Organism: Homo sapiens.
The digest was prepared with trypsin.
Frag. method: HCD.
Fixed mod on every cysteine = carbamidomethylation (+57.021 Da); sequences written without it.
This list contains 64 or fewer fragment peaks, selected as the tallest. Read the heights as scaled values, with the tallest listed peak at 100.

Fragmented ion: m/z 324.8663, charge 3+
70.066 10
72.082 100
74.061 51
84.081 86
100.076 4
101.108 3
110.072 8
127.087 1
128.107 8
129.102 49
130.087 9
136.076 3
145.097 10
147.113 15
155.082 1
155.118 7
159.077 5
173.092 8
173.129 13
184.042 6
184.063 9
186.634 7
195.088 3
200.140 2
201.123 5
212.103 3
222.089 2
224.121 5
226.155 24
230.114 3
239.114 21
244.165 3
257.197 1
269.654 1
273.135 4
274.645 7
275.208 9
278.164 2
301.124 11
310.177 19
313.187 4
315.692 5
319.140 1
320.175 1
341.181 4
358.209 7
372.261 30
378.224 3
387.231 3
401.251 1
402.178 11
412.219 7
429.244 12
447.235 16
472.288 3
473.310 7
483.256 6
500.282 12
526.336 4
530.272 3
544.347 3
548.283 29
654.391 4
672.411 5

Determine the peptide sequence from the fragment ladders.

For precursor m/z 324.8663 and charge 3+: neutral mass 971.577 Da.

y fragments, read from the C-terminus, starting with one water and one proton (19.018):
y1 147.113: +128.095 = K
y2 275.208: +128.095 = K
y3 372.261: +97.053 = P
y4 473.310: +101.049 = T
y5 544.347: +71.037 = A
y(n) 672.411: +128.064 = a gap that may be Q, or A + G (this step gives no order)
Last y -> MH+ (whole peptide): 300.17 = an unassigned stretch

Take a proton (1.007) as the start and read the b series from the N-terminus:
b2 200.140: +199.133 = a gap that may be A + K (this step gives no order)
b4 358.209: +158.069 = a gap that may be A + S, or G + T (this step gives no order)
b5 429.244: +71.035 = A
b6 500.282: +71.038 = A

Across the two ladders, b 200.140 to the complement of y 672.411: 101.04 = T
Across the two ladders, b 358.209 to the complement of y 672.411: 57.03 = G

Putting the steps together: (199.133 Da)TGAATPKK. This is not a full sequence.

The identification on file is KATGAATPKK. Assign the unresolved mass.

The gap of 199.133 is KA, calculated 199.132.
The whole peptide comes to 971.576 Da, against 971.577 measured.

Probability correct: 99%
Fragment assignments: P immonium (70.066); y1^2 (74.061); K-NH3 immonium (84.081); a1 (101.108); y1-H2O (129.102); y1-NH3 (130.087); y1 (147.113); y3^2 (186.634); b2 (200.140); internal ATG-H2O (212.103); internal ATG (230.114); y2-H2O (257.197); y2 (275.208); b4-NH3 (341.181); b4 (358.209); y3 (372.261); y8-H2O^2 (378.224); y8^2 (387.231); a5 (401.251); b5-NH3 (412.219); b5 (429.244); a6 (472.288); y4 (473.310); b6-NH3 (483.256); b6 (500.282); y5-H2O (526.336); y5 (544.347); y7-H2O (654.391); y7 (672.411)